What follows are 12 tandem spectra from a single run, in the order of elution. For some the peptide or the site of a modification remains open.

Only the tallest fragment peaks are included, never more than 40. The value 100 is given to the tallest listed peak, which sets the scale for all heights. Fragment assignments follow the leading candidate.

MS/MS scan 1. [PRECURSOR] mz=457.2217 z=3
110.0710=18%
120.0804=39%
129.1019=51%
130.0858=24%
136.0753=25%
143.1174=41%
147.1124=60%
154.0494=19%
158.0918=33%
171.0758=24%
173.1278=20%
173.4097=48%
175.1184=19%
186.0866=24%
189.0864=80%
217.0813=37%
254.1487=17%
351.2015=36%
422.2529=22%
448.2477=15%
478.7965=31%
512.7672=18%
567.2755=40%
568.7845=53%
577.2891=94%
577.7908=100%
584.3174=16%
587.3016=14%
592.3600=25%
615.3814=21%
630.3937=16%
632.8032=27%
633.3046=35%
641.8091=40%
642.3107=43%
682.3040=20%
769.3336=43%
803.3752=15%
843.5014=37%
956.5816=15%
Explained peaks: y1 147.1124; y3 351.2015; y5 567.2755; y6 682.3040; y7 769.3336; y9^2 512.7672; y10^2 577.2891; y11^2 641.8091; b2 217.0813; b7 803.3752; y1-18 129.1019; y1-17 130.0858; y11-18^2 632.8032; a2 189.0864; immonium F 120.0804; y10^2 M+1 577.7908; y11-18^2 M+1 633.3046; y11^2 M+1 642.3107
Hits:
* SEEK[Methyl]ISDSEGFK: 85%
Modified residues: methylation on K4; Protein match: Splicing factor, proline- and glutamine-rich (SFPQ, P23246); Precursor neutral mass: 1368.643 Da; Residues whose order the peaks leave open: K4-I5, S8-E9, G10-F11

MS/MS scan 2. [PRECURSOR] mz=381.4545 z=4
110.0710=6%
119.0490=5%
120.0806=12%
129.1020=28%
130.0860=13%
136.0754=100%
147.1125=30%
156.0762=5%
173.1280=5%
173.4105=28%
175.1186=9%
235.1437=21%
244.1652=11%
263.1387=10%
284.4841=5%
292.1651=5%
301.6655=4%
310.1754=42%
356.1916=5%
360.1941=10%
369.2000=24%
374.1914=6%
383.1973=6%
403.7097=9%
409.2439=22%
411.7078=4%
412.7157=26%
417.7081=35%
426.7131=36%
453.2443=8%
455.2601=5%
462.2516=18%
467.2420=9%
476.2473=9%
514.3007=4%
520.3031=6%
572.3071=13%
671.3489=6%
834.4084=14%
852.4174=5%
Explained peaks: y1 147.1125; y2 310.1754; y3 409.2439; y4 572.3071; b5^2 301.6655; b6^2 383.1973; b7 852.4174; b7^2 426.7131; b8^2 476.2473; y1-18 129.1020; y1-17 130.0860; y2-18 292.1651; b6-18^2 374.1914; b7-18 834.4084; b7-18^2 417.7081; b8-18^2 467.2420; VY-28 internal 235.1437; VY internal 263.1387; immonium Y 136.0754
Hits:
* SRK[Methyl]ESYSVYVYK: 60%
* SR[Methyl]KESYSVYVYK: 20%
* SRKE[Methyl]SYSVYVYK: 10%
Positional isomers that this scan does not fully resolve.
Precursor neutral mass: 1521.789 Da

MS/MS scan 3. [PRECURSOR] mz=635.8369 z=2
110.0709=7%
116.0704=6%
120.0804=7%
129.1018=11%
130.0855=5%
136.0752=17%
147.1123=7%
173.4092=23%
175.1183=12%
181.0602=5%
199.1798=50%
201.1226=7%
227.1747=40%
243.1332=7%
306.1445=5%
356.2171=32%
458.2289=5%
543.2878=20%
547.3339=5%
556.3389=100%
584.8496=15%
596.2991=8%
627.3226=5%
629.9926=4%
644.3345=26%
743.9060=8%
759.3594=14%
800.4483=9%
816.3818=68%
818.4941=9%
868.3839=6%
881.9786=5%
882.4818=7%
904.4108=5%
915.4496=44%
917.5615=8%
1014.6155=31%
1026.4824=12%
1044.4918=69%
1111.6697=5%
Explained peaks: y1 175.1183; y4 543.2878; y5 644.3345; y6 759.3594; y7 816.3818; y8 915.4496; y8^2 458.2289; y9 1044.4918; b2 227.1747; b3 356.2171; y9-18 1026.4824; a2 199.1798; IE internal 243.1332
Hits:
* IIEVGDTPK[Formyl]DR: 85%
Modified residues: formylation on K9; Precursor neutral mass: 1269.659 Da; Residues whose order the peaks leave open: P8-D10

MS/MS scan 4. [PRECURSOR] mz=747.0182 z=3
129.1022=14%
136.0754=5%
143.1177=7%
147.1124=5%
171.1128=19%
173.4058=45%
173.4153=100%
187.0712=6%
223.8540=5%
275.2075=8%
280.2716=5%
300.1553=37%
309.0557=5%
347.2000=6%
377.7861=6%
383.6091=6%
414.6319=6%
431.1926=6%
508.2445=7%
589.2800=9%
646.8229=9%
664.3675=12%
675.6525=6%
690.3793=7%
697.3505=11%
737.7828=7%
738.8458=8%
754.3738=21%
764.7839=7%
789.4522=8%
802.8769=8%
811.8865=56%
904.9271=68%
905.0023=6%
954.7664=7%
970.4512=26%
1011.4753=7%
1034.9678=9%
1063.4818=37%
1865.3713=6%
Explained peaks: y1 147.1124; y2 275.2075; y5 664.3675; y11^2 646.8229; y12^2 697.3505; y13^2 754.3738; y14^2 811.8865; y15^2 904.9271; y16^2 970.4512; y17^2 1034.9678; y18^2 1063.4818; b2 171.1128; b3 300.1553; b4 431.1926; y1-18 129.1022; y14-18^2 802.8769; a2 143.1177; GE internal 187.0712; immonium Y 136.0754
Hits:
* LGEMWN[Deamidated]NTAADDKQPYEKK: 95%
Modified residues: deamidation on N6; Protein match: High mobility group protein B1 (HMGB1, P09429); Precursor neutral mass: 2238.033 Da; Residues whose order the peaks leave open: A9-Q14, P15-E17

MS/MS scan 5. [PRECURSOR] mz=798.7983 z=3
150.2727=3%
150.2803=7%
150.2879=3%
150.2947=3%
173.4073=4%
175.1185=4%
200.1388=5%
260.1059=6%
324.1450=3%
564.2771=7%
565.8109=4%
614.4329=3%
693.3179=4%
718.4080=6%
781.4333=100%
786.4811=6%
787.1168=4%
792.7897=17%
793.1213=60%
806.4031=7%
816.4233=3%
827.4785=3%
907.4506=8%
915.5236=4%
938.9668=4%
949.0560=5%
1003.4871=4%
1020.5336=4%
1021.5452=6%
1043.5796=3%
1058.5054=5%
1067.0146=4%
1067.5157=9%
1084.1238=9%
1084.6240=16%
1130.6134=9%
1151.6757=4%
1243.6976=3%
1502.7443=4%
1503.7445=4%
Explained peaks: y1 175.1185; y5 614.4329; y7 786.4811; y8 915.5236; y9 1043.5796; y10 1130.6134; y10^2 565.8109; y11 1243.6976; y15^2 827.4785; y17^2 949.0560; y20^2 1084.1238; b11 1151.6757; a2 200.1388; precursor-18^3 792.7897; precursor-17^3 793.1213; y20^2 M+1 1084.6240
Hits:
* QVGNVTK[Methyl]PTVIISQEGDKVVIR: 40%
Precursor neutral mass: 2393.373 Da

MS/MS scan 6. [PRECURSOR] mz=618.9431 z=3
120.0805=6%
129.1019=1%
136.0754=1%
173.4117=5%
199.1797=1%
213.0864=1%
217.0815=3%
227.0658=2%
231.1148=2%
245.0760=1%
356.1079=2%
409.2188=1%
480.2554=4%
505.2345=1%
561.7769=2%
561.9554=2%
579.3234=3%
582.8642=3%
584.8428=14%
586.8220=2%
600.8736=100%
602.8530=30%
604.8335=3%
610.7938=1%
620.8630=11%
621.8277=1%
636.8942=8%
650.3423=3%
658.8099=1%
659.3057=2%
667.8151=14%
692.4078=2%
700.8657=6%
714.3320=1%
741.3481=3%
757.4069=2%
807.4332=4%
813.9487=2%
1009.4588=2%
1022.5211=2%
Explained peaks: y6 714.3320; y9 1009.4588; y9^2 505.2345; y10^2 561.7769; y12^2 667.8151; y13^2 741.3481; b2 245.0760; y1-18 129.1019; y12-18^2 658.8099; y12-17^2 659.3057; b2-18 227.0658; b3-18 356.1079; a2 217.0815; immonium F 120.0805
Hits:
* EDEFPDLSAHNNHMAK: 90%
Modified residues: none; Protein match: Creatine kinase B-type (CKB, P12277); Precursor neutral mass: 1853.807 Da; Residues whose order the peaks leave open: E1-D2, P5-D6, S8-H10, N11-K16

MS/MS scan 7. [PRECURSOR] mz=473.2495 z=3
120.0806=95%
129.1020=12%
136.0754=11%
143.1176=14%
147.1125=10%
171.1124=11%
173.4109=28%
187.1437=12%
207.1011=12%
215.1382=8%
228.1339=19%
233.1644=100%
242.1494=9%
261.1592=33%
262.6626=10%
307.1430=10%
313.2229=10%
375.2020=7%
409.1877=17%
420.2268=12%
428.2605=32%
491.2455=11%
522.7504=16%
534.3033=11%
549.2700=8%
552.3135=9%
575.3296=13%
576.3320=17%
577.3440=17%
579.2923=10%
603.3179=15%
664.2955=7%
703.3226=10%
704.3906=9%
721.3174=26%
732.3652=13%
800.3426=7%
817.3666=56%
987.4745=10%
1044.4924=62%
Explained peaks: y1 147.1125; y4 491.2455; y6 703.3226; y7 817.3666; y7^2 409.1877; y9 987.4745; y10 1044.4924; y10^2 522.7504; y11^2 579.2923; b2 261.1592; y1-18 129.1020; y7-17 800.3426; a2 233.1644; IG-28 internal 143.1176; IG internal 171.1124; LN internal 228.1339; FIGG internal 375.2020; immonium F 120.0806
Hits:
* LFIGGLNT[Dehydrated]ETNEK: 60%
* LFIGGLNTE[Dehydrated]TNEK: 25%
Positional isomers that this scan does not fully resolve.
Precursor neutral mass: 1416.727 Da

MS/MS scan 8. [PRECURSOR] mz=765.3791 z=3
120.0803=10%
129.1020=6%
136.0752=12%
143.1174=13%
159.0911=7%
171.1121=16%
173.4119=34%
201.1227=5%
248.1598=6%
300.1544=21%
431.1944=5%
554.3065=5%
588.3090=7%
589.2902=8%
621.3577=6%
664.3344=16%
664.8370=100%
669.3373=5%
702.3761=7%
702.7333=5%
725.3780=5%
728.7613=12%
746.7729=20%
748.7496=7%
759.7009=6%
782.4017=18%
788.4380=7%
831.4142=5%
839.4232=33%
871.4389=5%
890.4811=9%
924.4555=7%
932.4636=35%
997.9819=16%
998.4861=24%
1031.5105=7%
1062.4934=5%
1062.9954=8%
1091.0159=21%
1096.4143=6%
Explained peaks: y2 248.1598; y5 621.3577; y9^2 554.3065; y12^2 725.3780; y13^2 782.4017; y14^2 839.4232; y15^2 932.4636; y16^2 997.9819; y17^2 1062.4934; y18^2 1091.0159; b2 171.1121; b3 300.1544; b4 431.1944; y1-18 129.1020; a2 143.1174; precursor-17^3 759.7009; immonium Y 136.0752; immonium W 159.0911; y16^2 M+1 998.4861; y17^2 M+1 1062.9954
Hits:
* LGEMWNNLNDSEK[Methyl]QPYITK: 75%
* LGEMWNNLNDSE[Methyl]KQPYITK: 10%
Positional isomers that this scan does not fully resolve.
Protein match: High mobility group protein B3 (HMGB3, O15347); Precursor neutral mass: 2293.115 Da

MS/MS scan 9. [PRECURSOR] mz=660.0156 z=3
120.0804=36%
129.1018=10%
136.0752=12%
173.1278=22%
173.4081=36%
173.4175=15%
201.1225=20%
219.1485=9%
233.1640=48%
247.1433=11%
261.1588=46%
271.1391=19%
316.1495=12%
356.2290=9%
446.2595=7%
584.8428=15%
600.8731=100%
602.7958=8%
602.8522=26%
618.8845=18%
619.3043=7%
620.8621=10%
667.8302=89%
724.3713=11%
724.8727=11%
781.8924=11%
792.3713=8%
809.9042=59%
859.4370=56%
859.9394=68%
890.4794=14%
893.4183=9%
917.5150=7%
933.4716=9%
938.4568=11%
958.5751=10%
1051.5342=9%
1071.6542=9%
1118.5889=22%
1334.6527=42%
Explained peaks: no ion series assigned
Hits: no confident match
Precursor neutral mass: 1977.025 Da

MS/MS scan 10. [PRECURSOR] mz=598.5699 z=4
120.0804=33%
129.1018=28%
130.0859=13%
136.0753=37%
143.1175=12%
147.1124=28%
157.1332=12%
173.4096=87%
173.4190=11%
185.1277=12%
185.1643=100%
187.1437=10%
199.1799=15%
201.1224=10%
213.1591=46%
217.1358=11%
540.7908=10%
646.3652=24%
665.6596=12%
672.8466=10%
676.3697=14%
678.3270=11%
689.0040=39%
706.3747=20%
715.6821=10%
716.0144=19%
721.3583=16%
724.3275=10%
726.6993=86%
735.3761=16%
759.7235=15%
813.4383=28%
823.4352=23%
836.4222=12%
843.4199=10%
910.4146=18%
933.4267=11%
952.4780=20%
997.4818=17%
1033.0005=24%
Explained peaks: y1 147.1124; y6 676.3697; y7 823.4352; y8 952.4780; y9^2 540.7908; y14^2 843.4199; y17^2 997.4818; y18^2 1033.0005; y18^3 689.0040; y19^3 726.6993; y20^3 759.7235; b2 213.1591; y1-18 129.1018; y1-17 130.0859; a2 185.1643; IA-28 internal 157.1332; IA internal 185.1277; immonium F 120.0804
Hits:
* IVIAGNHELTFDKEFMADLVK with an M+1 precursor: 99%
Modified residues: none; Protein match: Metallophosphoesterase MPPED2 (MPPED2, Q15777); Precursor neutral mass: 2390.250 Da (M+1 peak); Residues whose order the peaks leave open: G5-H7, E8-D12, M16-V20

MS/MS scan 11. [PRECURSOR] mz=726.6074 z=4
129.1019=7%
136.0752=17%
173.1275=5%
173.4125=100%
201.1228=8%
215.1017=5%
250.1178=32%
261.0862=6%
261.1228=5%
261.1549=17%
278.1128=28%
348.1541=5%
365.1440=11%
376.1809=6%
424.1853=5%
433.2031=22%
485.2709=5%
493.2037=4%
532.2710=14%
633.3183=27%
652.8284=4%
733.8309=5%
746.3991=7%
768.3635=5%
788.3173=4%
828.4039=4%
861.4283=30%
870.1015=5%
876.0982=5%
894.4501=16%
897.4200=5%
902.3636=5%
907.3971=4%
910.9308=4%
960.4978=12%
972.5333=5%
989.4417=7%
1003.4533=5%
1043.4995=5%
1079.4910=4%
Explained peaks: y2 261.1549; y3 376.1809; y4 433.2031; y5 532.2710; y6 633.3183; y7 746.3991; y8 861.4283; y9 960.4978; y16^2 894.4501; y23^3 876.0982; b2 278.1128; b3 365.1440; b6 788.3173; b7 902.3636; b18^2 1079.4910; y1-18 129.1019; b2-17 261.0862; b15-17^2 907.3971; a2 250.1178; TV-28 internal 173.1275; TV internal 201.1228; VD internal 215.1017; PY internal 261.1228; YSP internal 348.1541; PYY internal 424.1853; LKDQ internal 485.2709; immonium Y 136.0752
Hits:
* NYSPYYNTIDDLKDQIVDLTVGN[Deamidated]NK: 95%
Modified residues: deamidation on N23; Protein match: Keratin, type I cytoskeletal 9 (KRT9, P35527); Precursor neutral mass: 2902.400 Da; Residues whose order the peaks leave open: N1-Y2, P4-Y6, T8-I9, D10-I16, N24-K25

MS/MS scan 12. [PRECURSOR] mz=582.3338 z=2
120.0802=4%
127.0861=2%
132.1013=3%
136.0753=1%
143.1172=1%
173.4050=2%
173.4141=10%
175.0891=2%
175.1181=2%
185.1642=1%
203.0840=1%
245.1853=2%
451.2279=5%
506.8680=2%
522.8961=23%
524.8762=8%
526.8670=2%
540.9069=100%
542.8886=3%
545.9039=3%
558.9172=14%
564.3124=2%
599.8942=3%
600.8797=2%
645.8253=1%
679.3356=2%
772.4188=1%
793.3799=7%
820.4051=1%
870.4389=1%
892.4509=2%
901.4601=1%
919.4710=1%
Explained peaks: y1 175.1181; y3 451.2279; y4 564.3124; y5 679.3356; immonium F 120.0802
Hits:
* KGGLKDLFER with an M+1 precursor: 65%
* DKRLFC[Carbamidomethyl]VLL: 5%
The fragments do not clearly separate these candidates.
Precursor neutral mass: 1162.653 Da (M+1 peak)

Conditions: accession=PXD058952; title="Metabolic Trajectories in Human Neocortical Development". The sample was taken from Homo sapiens. The protein sample was treated with trypsin for digestion. The mass spectrometer used was Orbitrap Fusion, with HCD as the fragmentation method.